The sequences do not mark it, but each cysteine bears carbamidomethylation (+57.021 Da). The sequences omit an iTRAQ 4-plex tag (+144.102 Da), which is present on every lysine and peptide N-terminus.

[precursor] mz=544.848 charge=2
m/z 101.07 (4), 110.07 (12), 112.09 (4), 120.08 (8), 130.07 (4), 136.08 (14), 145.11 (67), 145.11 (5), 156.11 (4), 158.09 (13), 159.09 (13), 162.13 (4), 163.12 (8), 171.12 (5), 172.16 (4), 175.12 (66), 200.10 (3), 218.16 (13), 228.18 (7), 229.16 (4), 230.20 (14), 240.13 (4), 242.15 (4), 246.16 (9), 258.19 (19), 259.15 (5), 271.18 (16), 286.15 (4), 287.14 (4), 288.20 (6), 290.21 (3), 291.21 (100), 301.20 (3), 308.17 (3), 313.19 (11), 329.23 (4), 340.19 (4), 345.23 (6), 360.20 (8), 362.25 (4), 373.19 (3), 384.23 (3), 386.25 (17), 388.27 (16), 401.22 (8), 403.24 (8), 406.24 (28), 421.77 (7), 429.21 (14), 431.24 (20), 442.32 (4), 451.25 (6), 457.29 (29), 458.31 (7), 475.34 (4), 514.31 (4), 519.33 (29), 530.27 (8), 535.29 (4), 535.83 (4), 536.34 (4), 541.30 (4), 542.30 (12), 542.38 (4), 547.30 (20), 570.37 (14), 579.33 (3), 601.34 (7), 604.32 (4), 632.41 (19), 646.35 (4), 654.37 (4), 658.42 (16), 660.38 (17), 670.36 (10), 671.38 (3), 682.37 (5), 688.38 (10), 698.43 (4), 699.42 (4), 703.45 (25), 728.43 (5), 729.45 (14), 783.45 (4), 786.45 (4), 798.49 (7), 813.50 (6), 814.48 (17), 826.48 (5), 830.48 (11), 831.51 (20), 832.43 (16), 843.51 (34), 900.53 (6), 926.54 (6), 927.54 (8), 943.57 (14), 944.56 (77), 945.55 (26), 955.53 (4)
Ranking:
1. IQALLDK - 0.98
PTMs: only the fixed ones
Formula: C44[13C]6H89N11[15N]2O13
Calculated monoisotopic mass: 1087.6845 Da
Matched intensity: 36%
Bond coverage: 6 of 6
Marked peaks: imm(Q) at 101.07, tag ion at 145.11, a1 at 230.20, b1 at 258.19, y1 at 291.21, internal QAL at 313.19, b2 at 386.25, y2 at 406.24, b3 at 457.29, y3 at 519.33, precursor-NH3++ at 536.34, a4 at 542.38, b4 at 570.37, y4 at 632.41, y5 at 703.45, b6 at 798.49, y6-H2O at 813.50, y6-NH3 at 814.48, y6 at 831.51

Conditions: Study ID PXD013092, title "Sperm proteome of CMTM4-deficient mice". The biological material was derived from Mus musculus. Sample conditions: material: sperm; itraq mix: Cmtm4 knockout and wild type. Digestion of the proteins employed trypsin. The experiment used Q Exactive as its mass spectrometer.